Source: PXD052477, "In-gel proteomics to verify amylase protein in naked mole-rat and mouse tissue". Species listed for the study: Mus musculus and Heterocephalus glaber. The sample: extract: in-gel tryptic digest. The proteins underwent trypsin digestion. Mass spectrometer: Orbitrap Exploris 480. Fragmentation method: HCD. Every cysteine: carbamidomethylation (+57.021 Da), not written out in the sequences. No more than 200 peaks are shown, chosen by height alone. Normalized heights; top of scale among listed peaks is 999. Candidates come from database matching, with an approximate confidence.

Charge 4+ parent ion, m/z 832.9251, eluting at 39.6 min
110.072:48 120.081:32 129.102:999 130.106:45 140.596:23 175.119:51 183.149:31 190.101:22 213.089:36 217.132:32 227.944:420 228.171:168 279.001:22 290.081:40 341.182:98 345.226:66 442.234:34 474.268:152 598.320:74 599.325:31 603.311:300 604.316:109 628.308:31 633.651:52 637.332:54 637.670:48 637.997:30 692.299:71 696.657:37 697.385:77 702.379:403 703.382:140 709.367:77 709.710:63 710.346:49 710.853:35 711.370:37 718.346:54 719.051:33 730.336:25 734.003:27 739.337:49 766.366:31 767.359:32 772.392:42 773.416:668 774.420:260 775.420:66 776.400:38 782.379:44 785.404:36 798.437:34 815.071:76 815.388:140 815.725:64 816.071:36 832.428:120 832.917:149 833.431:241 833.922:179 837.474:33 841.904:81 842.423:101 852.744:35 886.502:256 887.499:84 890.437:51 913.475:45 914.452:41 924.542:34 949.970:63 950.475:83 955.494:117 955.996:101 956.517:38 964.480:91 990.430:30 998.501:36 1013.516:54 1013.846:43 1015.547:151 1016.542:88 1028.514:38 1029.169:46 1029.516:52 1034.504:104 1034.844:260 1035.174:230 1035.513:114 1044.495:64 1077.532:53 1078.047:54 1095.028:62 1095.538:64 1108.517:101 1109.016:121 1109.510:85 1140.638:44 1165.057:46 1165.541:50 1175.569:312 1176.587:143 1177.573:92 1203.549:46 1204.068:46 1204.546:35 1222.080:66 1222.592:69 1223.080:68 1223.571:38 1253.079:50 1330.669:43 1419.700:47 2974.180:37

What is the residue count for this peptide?
A total of 30 residues.

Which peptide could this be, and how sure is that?
#1 VKPDKTGVVTDGVKHSM(ox)NPFCEIAVEEAVR (high, 99%)

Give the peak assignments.
imm H 110.072
imm F 120.081
y1 175.119
PD internal 213.089
b2 228.171
CE internal 290.081
KPD internal 341.182
y3 345.226
y4 474.268
PDKTGV internal 598.320
PDKTGV internal isotope 599.325
y5 603.311
y5 isotope 604.316
b18(3+) 637.332
b18(3+) isotope 637.670
y6 702.379
y6 isotope 703.382
y12(2+) 710.346
y12(2+) isotope 710.853
y13(2+) 767.359
y7 773.416
y7 isotope 774.420
y7 2nd isotope 775.420
b22(3+) 815.071
b23(3+) 852.744
y8 886.502
y8 isotope 887.499
b9 924.542
b18(2+) 955.494
b18(2+) isotope 955.996
y9-NH3 998.501
y9 1015.547
y9 isotope 1016.542
y28(3+) 1034.504
y28(3+) isotope 1034.844
y28(3+) 2nd isotope 1035.174
y28(3+) 3rd isotope 1035.513
y19(2+) 1095.028
y19(2+) isotope 1095.538
b11 1140.638
y10 1175.569
b22(2+) 1222.080
b22(2+) isotope 1222.592
y24(2+) 1330.669
y12 1419.700

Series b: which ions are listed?
b2, b9, b11, b18, b22 and b23.